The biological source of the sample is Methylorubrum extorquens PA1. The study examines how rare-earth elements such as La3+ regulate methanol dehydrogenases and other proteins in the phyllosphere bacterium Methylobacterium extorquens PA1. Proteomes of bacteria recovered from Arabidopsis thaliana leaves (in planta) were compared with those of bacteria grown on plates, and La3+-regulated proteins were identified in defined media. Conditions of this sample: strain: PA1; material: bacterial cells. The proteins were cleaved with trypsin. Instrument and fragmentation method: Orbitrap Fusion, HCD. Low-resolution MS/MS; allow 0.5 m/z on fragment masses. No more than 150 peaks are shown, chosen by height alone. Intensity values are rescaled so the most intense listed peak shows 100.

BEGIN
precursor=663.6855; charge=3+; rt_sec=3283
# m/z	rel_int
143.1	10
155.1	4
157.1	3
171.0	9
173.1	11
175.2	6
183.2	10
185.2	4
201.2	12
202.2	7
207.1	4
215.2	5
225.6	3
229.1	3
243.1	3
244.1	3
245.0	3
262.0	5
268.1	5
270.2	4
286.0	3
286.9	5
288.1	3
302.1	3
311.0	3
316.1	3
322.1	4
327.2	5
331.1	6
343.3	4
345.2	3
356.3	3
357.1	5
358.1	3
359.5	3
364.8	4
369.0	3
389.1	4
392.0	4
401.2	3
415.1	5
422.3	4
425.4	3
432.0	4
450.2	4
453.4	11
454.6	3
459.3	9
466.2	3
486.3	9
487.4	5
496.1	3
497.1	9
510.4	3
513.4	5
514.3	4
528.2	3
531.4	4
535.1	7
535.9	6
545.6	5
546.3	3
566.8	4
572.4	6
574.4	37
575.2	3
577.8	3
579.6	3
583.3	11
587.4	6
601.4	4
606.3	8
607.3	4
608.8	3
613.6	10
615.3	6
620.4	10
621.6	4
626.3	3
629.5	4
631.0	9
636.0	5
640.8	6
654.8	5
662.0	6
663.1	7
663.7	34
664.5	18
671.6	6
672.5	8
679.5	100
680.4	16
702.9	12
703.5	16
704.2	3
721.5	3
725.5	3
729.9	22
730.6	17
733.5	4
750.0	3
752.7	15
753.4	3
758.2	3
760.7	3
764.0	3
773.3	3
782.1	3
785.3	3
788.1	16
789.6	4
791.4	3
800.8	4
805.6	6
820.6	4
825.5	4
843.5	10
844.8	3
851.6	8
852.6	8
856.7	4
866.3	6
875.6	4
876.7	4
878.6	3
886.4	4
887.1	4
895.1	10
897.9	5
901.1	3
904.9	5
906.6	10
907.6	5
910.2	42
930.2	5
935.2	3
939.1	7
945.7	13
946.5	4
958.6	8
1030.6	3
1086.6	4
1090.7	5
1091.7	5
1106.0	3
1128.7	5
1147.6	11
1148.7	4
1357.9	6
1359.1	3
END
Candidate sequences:
1) LSSNETPLGPSPHAIEALR (prob. 99%)
Elemental formula: C86H141N25O29
Mass error: +1.0 ppm
Share of listed intensity explained: 29%
Bond coverage: 11 of 18
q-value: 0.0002
Source protein: Histidinol-phosphate aminotransferase (hisC, A0AAX3WN90)
Annotation:
173.1,a2
175.2,y1
183.2,b2-H2O
201.2,b2
453.4,y13+++
497.1,y9++
531.4,b5
574.4,y11++
583.3,y5-H2O
601.4,y5
631.0,y12++
672.5,y6
679.5,y13++
729.9,y14++
895.1,y17++
906.6,y8
907.6,y8 isotope
1090.7,y10
1147.6,y11
1148.7,y11 isotope